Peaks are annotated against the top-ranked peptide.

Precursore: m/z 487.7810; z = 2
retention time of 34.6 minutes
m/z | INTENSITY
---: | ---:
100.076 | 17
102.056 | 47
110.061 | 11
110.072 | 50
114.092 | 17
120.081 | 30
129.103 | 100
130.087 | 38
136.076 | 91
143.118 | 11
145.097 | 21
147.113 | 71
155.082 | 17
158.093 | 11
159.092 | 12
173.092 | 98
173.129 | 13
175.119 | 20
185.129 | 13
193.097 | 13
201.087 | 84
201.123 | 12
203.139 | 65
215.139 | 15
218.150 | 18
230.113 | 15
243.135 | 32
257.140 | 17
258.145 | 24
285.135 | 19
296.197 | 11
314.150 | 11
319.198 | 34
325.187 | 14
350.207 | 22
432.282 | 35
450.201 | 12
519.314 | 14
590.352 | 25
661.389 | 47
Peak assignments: y1-H2O+ 129.10, a2+ 173.09, b2+ 201.09, y1+ 147.11, y7+ 661.39, imm. E 102.06, y1-NH3+ 130.09, y4+ 432.28, y3+ 319.20, y6+ 590.35, y2+ 218.15, int(AAS) 230.11, y5+ 519.31, y2-NH3+ 201.12
Best match: AEIAASITAK - 0.99
Elemental formula: C42H75N11O15; Matched intensity: 52%; Bonds covered: 8 of 9; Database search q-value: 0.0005; Protein: Apolipoprotein B (APOB, A0A3Q2HRX3)

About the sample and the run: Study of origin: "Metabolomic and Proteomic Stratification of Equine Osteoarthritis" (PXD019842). Biological source: Equus caballus. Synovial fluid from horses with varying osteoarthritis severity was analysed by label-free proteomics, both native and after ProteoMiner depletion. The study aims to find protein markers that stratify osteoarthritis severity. Sample details: material: synovial fluid; extract: ProteoMiner depleted. Proteolysis: trypsin. MS instrument: Q Exactive.